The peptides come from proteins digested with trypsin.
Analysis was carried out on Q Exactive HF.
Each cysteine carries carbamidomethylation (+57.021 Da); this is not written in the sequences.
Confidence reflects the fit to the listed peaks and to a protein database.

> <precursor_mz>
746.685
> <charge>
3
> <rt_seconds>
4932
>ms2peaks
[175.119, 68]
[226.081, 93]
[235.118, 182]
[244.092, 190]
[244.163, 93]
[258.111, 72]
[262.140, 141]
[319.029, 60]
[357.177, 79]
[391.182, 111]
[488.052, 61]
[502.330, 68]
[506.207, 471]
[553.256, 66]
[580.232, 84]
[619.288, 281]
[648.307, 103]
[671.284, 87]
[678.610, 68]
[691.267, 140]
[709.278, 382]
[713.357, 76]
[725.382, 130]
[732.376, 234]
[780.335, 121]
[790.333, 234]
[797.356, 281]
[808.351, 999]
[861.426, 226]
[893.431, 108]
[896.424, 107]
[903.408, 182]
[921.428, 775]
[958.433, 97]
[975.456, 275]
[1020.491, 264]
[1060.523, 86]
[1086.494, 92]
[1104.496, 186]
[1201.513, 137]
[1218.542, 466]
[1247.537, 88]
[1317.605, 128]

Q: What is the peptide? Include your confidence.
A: HPETDEVLVNENELIDEDK
Match confidence: secure, 99%

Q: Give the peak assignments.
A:
226.081: int(NE-H2O)
235.118: b2
244.092: int(NE)
262.140: y2
357.177: int(NEL)
391.182: y3
506.207: y4
580.232: b5
619.288: y5
671.284: int(PETDEV)
691.267: b6-H2O
709.278: b6
732.376: y6
790.333: b7-H2O
808.351: b7
861.426: y7
893.431: a8
903.408: b8-H2O
921.428: b8
958.433: y8-NH3
975.456: y8
1020.491: b9
1086.494: y9-H2O
1104.496: y9
1201.513: y10-NH3
1218.542: y10
1317.605: y11

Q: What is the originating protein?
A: DNA-directed RNA polymerase subunit beta' (rpoC, A0ABM5M3F4), residues 854 to 872.

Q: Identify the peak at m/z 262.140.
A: The peak at m/z 262.140 is assigned to y2, which represents the last 2 residues (DK), charge 1+.

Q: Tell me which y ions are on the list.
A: y2, y3, y4, y5, y6, y7, y8, y9, y10 and y11.

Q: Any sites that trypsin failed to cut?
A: No site was missed.